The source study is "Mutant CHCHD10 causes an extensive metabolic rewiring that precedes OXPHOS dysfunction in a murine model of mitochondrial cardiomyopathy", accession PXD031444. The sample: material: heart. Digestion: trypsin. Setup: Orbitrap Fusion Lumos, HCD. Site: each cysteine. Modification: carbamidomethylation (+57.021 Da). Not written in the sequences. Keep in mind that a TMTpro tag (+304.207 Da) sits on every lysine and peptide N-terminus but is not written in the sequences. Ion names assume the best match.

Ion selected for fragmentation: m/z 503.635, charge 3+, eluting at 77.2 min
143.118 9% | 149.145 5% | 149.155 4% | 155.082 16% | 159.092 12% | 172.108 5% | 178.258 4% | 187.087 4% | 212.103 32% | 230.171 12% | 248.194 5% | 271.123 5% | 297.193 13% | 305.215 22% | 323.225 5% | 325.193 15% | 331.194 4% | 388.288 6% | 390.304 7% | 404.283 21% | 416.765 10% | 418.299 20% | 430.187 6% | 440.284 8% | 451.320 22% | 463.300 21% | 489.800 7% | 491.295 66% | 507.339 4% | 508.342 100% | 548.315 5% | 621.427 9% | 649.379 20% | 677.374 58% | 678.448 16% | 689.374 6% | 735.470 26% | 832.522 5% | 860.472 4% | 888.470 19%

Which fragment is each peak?
y1 +K	451.320
y2 +G	508.342
y3 +L	621.427
y4 +G	678.448
y5 +G	735.470
y6 +P	832.522
y6 2+	416.765
b1 +W	491.295
b2 +W	677.374
b5 +PGG	888.470
a1	463.300
a2	649.379
a5	860.472
int PG	155.082
int PGG	212.103
imm(W)	159.092
cleaved tag	305.215

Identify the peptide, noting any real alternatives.
WWPGGLGK
Confidence in the match: high
Competing matches: n/a

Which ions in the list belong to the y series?
y1, y2, y3, y4, y5 and y6.

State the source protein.
Peroxisomal acyl-coenzyme A oxidase 1 (Acox1, Q9R0H0), residues 175 to 182; the same sequence is also encoded elsewhere (other genes: 2).

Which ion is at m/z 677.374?
m/z 677.374 corresponds to b2, i.e. the first 2 residues (WW), charge 1+.

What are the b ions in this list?
b1, b2 and b5.